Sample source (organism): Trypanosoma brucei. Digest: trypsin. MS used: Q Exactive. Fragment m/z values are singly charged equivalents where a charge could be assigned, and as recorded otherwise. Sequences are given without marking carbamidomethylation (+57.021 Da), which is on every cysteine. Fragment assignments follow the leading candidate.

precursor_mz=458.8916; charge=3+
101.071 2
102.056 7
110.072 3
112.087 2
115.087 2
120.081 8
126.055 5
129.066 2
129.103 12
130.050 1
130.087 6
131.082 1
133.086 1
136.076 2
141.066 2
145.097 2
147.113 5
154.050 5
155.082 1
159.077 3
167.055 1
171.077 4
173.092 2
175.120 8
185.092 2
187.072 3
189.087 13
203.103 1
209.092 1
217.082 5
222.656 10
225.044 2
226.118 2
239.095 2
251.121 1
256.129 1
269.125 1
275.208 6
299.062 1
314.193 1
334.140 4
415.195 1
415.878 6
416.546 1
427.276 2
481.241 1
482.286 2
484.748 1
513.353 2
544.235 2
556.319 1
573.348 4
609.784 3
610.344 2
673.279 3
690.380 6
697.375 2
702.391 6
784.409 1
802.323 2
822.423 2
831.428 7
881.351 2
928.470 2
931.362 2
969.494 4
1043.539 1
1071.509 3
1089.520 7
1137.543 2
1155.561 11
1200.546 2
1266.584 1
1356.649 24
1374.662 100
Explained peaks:
1374.66 parent
222.66 y3^2
175.12 y1
102.06 a1
831.43 y6
1089.52 y8
702.39 y5
415.88 y9^3
573.35 y4
673.28 b5
1071.51 y8-H2O
1200.55 b9
544.24 b4
802.32 b6
931.36 b7
112.09 imm R-NH3
427.28 y3-NH3
415.20 b3
556.32 y4-NH3
314.19 y2-NH3
269.13 b2-NH3
Best match: EREEEEELRR
Probability correct: 99%
Runners-up: -
Modifications: none
Calculated mass: 1373.6535 Da
Intensity explained: 49%
Species: Trypanosoma brucei
Residues whose order the peaks leave open: L8-R9